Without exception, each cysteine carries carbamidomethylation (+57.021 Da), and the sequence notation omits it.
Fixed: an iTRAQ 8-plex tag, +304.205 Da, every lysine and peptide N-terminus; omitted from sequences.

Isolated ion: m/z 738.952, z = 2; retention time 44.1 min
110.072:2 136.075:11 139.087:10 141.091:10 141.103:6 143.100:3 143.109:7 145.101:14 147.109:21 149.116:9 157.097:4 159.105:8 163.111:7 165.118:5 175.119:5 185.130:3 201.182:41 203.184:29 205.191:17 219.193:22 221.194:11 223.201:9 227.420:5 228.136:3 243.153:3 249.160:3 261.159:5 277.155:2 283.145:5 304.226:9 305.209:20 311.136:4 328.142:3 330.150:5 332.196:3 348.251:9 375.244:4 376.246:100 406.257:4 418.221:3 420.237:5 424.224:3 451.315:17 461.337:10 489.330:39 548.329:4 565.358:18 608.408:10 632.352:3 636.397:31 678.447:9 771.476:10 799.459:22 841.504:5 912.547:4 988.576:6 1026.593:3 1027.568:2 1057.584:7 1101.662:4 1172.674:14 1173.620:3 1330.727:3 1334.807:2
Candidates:
1) AIFYINK - confident, 99%
Modifications: only the fixed ones | Formula: C57[13C]14H113N15[15N]2O16 | Backbone bonds with an ion: 6 of 6 | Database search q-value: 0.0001 | Observed mass: 1475.889 Da | Order not fixed by the main ion series: none
Ion assignments: Y immonium 136.08 | internal YI-CO 249.16 | internal IF 261.16 | internal YI 277.16 | internal FY-CO 283.15 | tag ion 305.21 | internal FY 311.14 | a1+ 348.25 | b1+ 376.25 | internal IFY 424.22 | y1+ 451.32 | a2+ 461.34 | b2+ 489.33 | y2-NH3+ 548.33 | y2+ 565.36 | a3+ 608.41 | b3+ 636.40 | y3+ 678.45 | b4+ 799.46 | y4+ 841.50 | b5+ 912.55 | y5+ 988.58 | b6+ 1026.59 | y6+ 1101.66

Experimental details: Species of origin: Capra hircus. Sample conditions: strain: Anhui white goat; material: ovary; itraq mix: prepubertal and pubertal ovaries. Proteolysis was carried out with trypsin. Note that the instrument was Q Exactive HF.